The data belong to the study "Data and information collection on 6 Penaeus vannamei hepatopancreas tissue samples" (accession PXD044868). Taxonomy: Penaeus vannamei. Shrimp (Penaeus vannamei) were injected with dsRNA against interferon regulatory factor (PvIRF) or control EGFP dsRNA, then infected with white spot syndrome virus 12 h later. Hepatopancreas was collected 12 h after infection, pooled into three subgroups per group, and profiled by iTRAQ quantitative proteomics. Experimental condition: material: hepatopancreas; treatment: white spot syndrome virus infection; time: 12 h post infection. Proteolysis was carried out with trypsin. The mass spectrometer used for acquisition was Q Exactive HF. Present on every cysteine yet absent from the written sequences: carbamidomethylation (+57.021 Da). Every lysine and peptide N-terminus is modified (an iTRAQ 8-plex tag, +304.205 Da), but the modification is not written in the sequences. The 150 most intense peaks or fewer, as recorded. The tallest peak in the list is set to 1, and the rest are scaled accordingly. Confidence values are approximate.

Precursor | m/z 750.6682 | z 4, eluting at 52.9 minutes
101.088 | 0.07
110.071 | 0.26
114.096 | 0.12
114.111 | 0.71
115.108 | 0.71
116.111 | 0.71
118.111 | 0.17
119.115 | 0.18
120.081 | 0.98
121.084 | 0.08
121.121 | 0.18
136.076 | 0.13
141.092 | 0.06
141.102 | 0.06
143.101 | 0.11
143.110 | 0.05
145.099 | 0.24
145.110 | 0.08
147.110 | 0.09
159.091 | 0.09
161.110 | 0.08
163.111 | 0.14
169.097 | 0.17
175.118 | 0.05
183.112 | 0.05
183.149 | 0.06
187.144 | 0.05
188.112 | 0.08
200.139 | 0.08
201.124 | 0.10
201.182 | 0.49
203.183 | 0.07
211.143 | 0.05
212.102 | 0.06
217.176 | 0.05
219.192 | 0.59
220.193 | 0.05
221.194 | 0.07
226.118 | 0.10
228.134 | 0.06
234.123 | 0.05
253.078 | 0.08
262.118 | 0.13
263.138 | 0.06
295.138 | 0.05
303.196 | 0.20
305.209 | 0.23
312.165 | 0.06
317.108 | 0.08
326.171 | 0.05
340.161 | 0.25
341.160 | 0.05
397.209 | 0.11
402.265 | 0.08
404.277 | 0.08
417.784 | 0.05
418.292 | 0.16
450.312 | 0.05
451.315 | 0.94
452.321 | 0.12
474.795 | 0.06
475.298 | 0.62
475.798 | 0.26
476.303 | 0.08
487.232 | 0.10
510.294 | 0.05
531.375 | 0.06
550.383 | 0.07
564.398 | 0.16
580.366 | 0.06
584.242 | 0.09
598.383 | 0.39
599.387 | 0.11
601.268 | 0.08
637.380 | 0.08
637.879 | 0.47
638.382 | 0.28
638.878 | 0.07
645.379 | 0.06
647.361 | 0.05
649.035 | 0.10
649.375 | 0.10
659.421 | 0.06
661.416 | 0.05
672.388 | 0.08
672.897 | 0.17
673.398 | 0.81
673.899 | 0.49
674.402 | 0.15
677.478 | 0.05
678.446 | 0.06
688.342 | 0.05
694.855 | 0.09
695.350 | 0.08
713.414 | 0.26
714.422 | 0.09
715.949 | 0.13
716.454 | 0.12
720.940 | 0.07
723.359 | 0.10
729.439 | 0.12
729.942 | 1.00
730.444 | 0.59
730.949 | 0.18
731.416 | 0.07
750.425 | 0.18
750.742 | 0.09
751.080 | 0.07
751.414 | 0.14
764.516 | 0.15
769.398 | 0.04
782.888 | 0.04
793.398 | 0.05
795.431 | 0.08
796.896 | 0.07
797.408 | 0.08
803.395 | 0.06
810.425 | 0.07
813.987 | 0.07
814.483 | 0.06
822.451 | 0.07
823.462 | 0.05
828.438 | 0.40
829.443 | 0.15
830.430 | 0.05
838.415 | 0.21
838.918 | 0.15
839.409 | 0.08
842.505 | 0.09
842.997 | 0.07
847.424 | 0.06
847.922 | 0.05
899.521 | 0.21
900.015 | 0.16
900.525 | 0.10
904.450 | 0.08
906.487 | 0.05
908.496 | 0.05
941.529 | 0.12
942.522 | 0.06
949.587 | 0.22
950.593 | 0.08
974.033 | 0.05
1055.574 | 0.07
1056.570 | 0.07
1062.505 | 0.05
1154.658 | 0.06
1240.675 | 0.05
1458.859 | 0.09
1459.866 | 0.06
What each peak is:
114.111: reporter
115.108: reporter
116.111: reporter
118.111: reporter
119.115: reporter
121.121: reporter
141.102: internal-PA-CO
169.097: internal-PA
183.149: internal-PL-CO
200.139: internal-NL-CO
211.143: internal-PL
226.118: internal-PAG
228.134: internal-NL
234.123: internal-NF-CO
262.118: internal-NF
305.209: cleaved tag
326.171: internal-DPL
340.161: internal-PAGN
397.209: internal-PLDA
402.265: b1
417.784: b2²⁺
451.315: y1
452.321: y1 M+1
475.298: b3²⁺
475.798: b3²⁺ M+1
476.303: b3²⁺ M+2
487.232: internal-PAGNF
510.294: internal-PLDAL
580.366: b5²⁺
598.383: y2
599.387: y2 M+1
601.268: internal-PAGNFN
637.879: b6²⁺
638.382: b6²⁺ M+1
638.878: b6²⁺ M+2
673.398: b7²⁺
673.899: b7²⁺ M+1
674.402: b7²⁺ M+2
713.414: y3
714.422: y3 M+1
720.940: b8-H2O²⁺
729.942: b8²⁺
730.444: b8²⁺ M+1
730.949: b8²⁺ M+2
810.425: y4-H2O
813.987: b10²⁺
814.483: b10²⁺ M+1
828.438: y4
829.443: y4 M+1
842.505: b11²⁺
899.521: b12²⁺
941.529: y5
949.587: b3
950.593: b3 M+1
1055.574: y6
1056.570: y6 M+1
1458.859: b8
1459.866: b8 M+1
ID: PKDPLDALPAGNFNLDDFK (prob. 99%)
Modified residues: only the fixed ones
Calculated monoisotopic mass: 2998.6532 Da
Cleavages seen: 16 of 18
Source protein: Elongation factor 1-gamma (C7M84_022687, A0A3R7NDA8)
Location: 264-282
Measured neutral mass: 2998.644 Da
Order not shown by the fragments: P4-L5, P9-A10